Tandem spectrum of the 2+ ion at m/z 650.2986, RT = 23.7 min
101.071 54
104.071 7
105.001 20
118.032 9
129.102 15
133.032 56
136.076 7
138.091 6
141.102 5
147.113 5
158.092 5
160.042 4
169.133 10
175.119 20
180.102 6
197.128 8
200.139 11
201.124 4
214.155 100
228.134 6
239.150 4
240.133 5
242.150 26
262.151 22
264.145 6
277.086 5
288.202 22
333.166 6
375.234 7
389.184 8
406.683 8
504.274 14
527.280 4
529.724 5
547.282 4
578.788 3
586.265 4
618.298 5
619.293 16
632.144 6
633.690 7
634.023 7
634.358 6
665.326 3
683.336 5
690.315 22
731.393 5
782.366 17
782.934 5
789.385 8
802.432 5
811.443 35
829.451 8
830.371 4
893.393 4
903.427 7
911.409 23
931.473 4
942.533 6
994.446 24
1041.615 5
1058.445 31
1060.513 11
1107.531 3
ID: [Carbamidomethyl]-ALM[Oxidation]EYDESLR [85%]
Modifications: carbamidomethylation on the N-terminus and oxidation on M3 | Molecular formula: C54H86N14O21S | Cleavages seen: 8 of 9 | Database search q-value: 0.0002 | Measured neutral mass: 1298.583 Da | Order not fixed by the main ion series: Y5-D6
Matched peaks:
mz,ion
175.119,y1+
288.202,y2+
375.234,y3+
504.274,y4+
782.366,y6+
911.409,y7+
1058.445,y8+
529.724,y8++
586.265,y9++
242.150,b2+
389.184,b3+
158.092,y1-NH3+
893.393,y7-H2O+
994.446,y8-CH4SO+
1107.531,y9-CH4SO+
101.071,a1+
214.155,a2+
618.298,parent-CH4SO++
201.124,internal SL
277.086,internal M[Oxidation]E
136.076,Y immonium

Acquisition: The sample: method: data-dependent acquisition. Enzymatic digestion was performed using trypsin. Fragmentation used: HCD.